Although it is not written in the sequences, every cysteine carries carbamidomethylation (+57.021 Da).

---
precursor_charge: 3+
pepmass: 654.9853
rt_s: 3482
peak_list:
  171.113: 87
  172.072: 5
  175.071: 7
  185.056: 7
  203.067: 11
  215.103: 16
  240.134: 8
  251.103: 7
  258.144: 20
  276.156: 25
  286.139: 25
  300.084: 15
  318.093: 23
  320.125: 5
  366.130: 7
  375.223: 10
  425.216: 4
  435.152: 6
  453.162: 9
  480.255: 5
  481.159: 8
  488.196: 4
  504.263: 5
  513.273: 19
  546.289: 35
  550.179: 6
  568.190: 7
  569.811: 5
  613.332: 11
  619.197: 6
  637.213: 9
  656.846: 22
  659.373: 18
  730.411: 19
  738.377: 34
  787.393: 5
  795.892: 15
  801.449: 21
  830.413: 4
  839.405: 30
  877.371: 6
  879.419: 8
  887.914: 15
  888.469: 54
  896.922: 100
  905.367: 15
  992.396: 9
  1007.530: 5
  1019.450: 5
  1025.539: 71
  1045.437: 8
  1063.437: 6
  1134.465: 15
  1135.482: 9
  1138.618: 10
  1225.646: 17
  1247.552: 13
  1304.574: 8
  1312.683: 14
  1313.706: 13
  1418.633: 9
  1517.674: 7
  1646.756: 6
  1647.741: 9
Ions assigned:
- b2, 171.113
- internal GN, 172.072
- internal SS, 175.071
- internal DS-18, 185.056
- internal DS, 203.067
- internal VD, 215.103
- internal YS, 251.103
- a3, 258.144
- y2, 276.156
- b3, 286.139
- internal DSD-18, 300.084
- internal DSD, 318.093
- internal SDY, 366.130
- y3, 375.223
- internal SSIH, 425.216
- internal SDYS, 453.162
- internal DSDY, 481.159
- b5, 488.196
- y10-18^2, 504.263
- y10^2, 513.273
- y5, 546.289
- y11^2, 569.811
- y12^2, 613.332
- y13^2, 656.846
- y6, 659.373
- y7, 730.411
- y14^2, 738.377
- y15^2, 795.892
- y8, 801.449
- y16-18^2, 830.413
- y16^2, 839.405
- y17-18^2, 887.914
- y9, 888.469
- y17^2, 896.922
- y10-18, 1007.530
- y10, 1025.539
- y11, 1138.618
- y12, 1225.646
- b13, 1304.574
- y13, 1312.683
Proposed peptide: AVDSDYSSIHSAAIGNVEK
Chance of being right: 0.99
Chemical formula: C83H131N23O32
Precursor error: +0.5 ppm
Matched intensity: 81%
Cleavages seen: 15 of 18
Protein match: CAHS15 (RvY_16825-1, A0A1D1W0X5)
Position in protein: 99-117
Neutral mass: 1961.934 Da
Stretches of unproven order: A1-V2, G15-N16, E18-K19

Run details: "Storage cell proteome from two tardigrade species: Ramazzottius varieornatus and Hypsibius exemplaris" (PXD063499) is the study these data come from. Species listed for the study: Ramazzottius varieornatus and Hypsibius exemplaris. Recorded for this sample: material: storage cells; treatment: starved 48 h. enzyme=trypsin. The spectra come from Orbitrap Exploris 480, and fragmentation was by HCD.